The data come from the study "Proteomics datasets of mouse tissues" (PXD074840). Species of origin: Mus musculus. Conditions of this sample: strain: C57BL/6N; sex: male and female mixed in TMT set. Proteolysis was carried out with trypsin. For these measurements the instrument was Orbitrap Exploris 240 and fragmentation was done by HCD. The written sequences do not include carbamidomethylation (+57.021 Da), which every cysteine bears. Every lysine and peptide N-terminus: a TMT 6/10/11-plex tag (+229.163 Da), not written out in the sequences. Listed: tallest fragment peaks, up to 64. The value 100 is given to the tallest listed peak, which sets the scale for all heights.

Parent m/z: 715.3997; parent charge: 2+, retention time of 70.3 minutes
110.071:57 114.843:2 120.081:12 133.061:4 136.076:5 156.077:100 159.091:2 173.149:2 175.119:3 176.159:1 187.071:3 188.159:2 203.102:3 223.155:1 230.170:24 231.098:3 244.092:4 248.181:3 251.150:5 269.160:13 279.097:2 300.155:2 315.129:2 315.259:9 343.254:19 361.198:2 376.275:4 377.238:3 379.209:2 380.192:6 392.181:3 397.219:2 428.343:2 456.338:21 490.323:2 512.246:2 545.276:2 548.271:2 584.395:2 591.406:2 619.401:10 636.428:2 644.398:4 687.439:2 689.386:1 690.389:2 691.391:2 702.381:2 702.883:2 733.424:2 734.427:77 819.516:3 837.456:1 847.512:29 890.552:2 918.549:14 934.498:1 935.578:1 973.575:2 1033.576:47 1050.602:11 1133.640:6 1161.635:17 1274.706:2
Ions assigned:
* 156.077 = y1
* 269.160 = y2
* 397.219 = y3
* 512.246 = y4
* 343.254 = b1
* 456.338 = b2
* 619.401 = b3
* 734.427 = b4
* 847.512 = b5
* 918.549 = b6
* 1033.576 = b7
* 1161.635 = b8
* 251.150 = y2-H2O
* 379.209 = y3-H2O
* 380.192 = y3-NH3
* 315.259 = a1
* 428.343 = a2
* 591.406 = a3
* 819.516 = a5
* 890.552 = a6
* 1133.640 = a8
* 187.071 = int(AD)
* 244.092 = int(DQ)
* 279.097 = int(YD)
* 300.155 = int(DLA)
* 315.129 = int(ADQ)
* 392.181 = int(LYD)
* 110.071 = immonium H
* 136.076 = immonium Y
* 230.170 = cleaved tag
Top candidate: LLYDLADQLH
P(correct): 0.99
Alternatives: none found
Chemical formula: C63[13C]4H105N14[15N]O19
Backbone bonds with an ion: 9 of 9
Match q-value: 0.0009
Measured neutral mass: 1428.785 Da
Residues whose order the peaks leave open: none